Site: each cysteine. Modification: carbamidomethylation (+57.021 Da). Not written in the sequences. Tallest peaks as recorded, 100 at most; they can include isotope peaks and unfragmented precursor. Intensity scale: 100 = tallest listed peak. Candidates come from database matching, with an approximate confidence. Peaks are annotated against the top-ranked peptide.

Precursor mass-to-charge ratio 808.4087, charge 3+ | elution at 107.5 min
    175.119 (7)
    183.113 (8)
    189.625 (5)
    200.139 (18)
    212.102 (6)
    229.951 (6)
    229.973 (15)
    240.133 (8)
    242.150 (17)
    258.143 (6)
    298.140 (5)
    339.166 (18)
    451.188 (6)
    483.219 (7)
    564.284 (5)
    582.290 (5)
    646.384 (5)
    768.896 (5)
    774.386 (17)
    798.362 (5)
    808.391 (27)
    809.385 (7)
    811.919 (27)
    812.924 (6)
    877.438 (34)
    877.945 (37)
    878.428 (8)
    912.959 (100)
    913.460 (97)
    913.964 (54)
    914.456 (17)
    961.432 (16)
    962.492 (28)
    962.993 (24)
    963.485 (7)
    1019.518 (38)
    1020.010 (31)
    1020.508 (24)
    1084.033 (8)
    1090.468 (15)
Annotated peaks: 175.119 y1 | 811.919 y14²⁺ | 877.438 y15²⁺ | 912.959 y16²⁺ | 962.492 y17²⁺ | 1019.518 y18²⁺ | 258.143 b3 | 240.133 b3-H2O | 483.219 b5-NH3 | 582.290 b6-NH3 | 242.150 int LQ | 877.945 y15²⁺+i | 913.460 y16²⁺+i | 913.964 y16²⁺+2i | 962.993 y17²⁺+i | 1020.010 y18²⁺+i | 1020.508 y18²⁺+2i
Assignment: GSLQNVAMSSSCPRPISSLIYR
Confidence: 0.90
Alternative assignments: n/a
PTMs: only the fixed ones
Chemical formula: C102H171N31O33S2
Monoisotopic mass: 2422.2097 Da
Precursor mass error: -2.2 ppm
Matched intensity: 70%
Backbone bonds with an ion: 7 of 21
Protein: Transmembrane protein 33 homolog (npp-25, Q9XWV0)
Location: 237-258
Protein's organism: Caenorhabditis elegans
Neutral mass: 2422.204 Da

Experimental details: The analysed material came from Caenorhabditis elegans. Recorded for this sample: material: whole animals, neuronal proteins labelled by TurboID; genotype: pan-neuronal pkc-1(A160E) gain of function; pan-neuronal TurboID; time: young adult; extract: streptavidin-enriched proteins, total peptides. Digestion of the proteins employed trypsin. Fragmentation was carried out by HCD, with Q Exactive HF as the instrument.